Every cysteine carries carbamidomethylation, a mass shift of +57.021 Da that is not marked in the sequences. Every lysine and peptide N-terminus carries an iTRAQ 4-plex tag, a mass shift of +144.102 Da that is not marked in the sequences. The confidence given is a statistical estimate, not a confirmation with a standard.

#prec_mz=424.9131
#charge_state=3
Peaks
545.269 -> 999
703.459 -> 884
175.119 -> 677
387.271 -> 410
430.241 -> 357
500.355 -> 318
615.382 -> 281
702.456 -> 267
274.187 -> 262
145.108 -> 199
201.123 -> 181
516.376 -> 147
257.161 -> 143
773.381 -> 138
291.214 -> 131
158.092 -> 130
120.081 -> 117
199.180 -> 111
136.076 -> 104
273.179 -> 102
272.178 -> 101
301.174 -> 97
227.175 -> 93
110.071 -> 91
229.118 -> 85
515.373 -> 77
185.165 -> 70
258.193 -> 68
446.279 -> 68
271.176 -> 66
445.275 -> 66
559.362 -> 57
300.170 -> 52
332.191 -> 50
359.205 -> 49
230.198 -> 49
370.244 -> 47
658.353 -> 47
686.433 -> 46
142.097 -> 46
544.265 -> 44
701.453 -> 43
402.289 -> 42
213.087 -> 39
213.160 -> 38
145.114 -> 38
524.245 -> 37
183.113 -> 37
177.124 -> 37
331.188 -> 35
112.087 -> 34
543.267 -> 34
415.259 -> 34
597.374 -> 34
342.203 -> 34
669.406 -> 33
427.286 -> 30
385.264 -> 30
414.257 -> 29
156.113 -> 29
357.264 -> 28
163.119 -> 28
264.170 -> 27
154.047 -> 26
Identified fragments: 175.119 is y(1) +R, 274.187 is y(2) +V, 387.271 is y(3) +I, 500.355 is y(4) +L, 615.382 is y(5) +D, 258.193 is b(1) +L, 430.241 is b(3) +GD, 545.269 is b(4) +D, 658.353 is b(5) +I, 773.381 is b(6) +D, 158.092 is y(1)-NH3, 257.161 is y(2)-NH3, 370.244 is y(3)-NH3, 597.374 is y(5)-H2O, 230.198 is a(1), 185.165 is internal IV-CO, 199.180 is internal LI-CO, 201.123 is internal DI-CO, 213.160 is internal IV, 227.175 is internal LI, 229.118 is internal DI, 342.203 is internal IDL, 112.087 is immonium R-NH3, 145.108 is whole tag
Peptide candidates:
  LGDDIDLIVR [high]
Mods: only the fixed ones; Calculated monoisotopic mass: 1271.7207 Da; Mass error: -2.5 ppm; Matched intensity: 59%; Bond coverage: 8 of 9; Measured neutral mass: 1271.717 Da

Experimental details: The biological material was derived from Mus musculus. The sample: material: sperm; itraq mix: Cmtm4 knockout and wild type. The proteins underwent trypsin digestion. The peptides were measured on Q Exactive.